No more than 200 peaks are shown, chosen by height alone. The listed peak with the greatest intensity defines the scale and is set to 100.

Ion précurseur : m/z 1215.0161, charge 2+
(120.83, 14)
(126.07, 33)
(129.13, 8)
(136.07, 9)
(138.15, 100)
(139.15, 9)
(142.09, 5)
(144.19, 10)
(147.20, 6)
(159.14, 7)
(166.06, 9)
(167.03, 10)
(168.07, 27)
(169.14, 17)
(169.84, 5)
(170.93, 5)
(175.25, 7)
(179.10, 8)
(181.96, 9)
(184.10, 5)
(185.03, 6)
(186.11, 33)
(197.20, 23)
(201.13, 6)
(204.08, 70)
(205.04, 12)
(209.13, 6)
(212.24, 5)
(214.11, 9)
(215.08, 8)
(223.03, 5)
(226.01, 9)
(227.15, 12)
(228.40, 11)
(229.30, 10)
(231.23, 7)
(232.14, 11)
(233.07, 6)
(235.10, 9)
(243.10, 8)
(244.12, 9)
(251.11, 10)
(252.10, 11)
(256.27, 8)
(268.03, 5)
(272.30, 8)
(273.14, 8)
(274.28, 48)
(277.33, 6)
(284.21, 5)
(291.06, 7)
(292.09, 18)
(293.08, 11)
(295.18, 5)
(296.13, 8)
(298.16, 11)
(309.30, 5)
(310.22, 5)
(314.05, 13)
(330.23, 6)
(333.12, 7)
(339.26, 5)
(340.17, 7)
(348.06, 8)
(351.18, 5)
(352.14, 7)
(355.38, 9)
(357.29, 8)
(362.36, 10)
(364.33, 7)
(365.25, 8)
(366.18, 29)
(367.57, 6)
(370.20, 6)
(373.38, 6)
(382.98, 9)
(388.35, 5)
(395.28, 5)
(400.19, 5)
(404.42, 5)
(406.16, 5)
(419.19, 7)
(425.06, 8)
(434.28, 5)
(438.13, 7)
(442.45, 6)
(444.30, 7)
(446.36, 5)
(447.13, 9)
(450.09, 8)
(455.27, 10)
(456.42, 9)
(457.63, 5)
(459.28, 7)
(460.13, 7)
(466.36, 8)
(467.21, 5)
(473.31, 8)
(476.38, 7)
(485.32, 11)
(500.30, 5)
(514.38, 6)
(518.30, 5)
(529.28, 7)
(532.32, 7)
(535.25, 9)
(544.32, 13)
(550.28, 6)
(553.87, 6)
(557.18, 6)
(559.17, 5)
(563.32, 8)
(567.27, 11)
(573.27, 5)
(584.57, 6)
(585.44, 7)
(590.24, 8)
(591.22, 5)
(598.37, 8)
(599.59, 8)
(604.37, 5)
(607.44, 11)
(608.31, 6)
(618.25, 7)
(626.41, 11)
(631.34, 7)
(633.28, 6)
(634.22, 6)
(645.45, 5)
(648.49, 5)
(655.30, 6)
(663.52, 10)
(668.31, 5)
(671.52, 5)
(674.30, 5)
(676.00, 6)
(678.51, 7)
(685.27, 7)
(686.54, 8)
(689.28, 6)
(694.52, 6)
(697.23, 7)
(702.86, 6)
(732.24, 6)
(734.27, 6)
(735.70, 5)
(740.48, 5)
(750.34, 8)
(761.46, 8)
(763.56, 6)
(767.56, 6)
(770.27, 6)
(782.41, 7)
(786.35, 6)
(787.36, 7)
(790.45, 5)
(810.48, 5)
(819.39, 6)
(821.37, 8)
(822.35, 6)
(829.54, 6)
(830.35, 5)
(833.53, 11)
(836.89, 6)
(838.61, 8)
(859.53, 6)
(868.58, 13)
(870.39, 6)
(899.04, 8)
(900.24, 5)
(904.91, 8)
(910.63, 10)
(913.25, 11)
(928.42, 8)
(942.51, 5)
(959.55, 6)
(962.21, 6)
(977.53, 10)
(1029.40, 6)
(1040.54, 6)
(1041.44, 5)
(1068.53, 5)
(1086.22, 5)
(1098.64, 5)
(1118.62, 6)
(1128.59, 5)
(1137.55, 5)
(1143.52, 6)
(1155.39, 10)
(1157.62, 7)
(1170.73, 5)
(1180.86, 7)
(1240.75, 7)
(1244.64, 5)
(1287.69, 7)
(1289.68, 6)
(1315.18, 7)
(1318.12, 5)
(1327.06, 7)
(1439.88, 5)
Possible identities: none found

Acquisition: Source organism: Mus musculus. These spectra were measured on Orbitrap Fusion Lumos. Fragment masses are of low resolution, good to about 0.5 m/z.